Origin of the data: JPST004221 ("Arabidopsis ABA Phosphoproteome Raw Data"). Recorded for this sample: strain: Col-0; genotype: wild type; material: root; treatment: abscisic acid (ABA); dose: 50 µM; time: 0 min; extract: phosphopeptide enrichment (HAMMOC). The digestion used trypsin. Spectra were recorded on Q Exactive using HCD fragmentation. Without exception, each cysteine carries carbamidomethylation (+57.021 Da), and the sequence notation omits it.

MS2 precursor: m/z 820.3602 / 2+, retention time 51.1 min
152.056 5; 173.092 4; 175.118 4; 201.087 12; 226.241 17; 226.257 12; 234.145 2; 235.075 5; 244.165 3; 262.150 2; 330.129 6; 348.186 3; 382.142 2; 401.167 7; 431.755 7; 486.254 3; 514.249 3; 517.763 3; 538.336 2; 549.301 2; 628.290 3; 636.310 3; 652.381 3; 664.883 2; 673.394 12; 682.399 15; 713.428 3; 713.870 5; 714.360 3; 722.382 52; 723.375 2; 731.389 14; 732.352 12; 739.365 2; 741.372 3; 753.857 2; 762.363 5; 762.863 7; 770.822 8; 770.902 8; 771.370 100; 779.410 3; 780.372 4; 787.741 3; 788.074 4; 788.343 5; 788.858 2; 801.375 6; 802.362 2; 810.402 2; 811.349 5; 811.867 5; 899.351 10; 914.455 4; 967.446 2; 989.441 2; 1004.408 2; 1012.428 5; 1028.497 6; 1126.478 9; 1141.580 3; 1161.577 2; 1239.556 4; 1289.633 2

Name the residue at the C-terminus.
Lysine (K).

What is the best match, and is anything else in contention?
AEEALNIS[Phospho]PSAENSK (very likely, 90%)

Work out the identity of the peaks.
y2 (234.145), y3 (348.186), y7 (732.352), y8 (899.351), y9 (1012.428), y10 (1126.478), y11 (1239.556), b2 (201.087), b3 (330.129), b4 (401.167), b5 (514.249), b6 (628.290), b7 (741.372), y8-H3PO4 (801.375), y9-H3PO4 (914.455), y10-H3PO4 (1028.497), y11-H3PO4 (1141.580), b7-H2O (723.375), b8-H3PO4 (810.402), a2 (173.092), a5 (486.254), precursor-H3PO4 2+ (771.370), precursor-H2O 2+ (811.349)

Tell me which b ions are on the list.
b2, b3, b4, b5, b6 and b7.

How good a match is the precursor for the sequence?
The error is -4.9 ppm relative to the theoretical m/z of 820.3642.

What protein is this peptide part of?
Protein CROWDED NUCLEI 3 (CRWN3, Q9CA42), residues 757 to 771; number of other genes with the same peptide: 2.

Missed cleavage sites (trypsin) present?
None.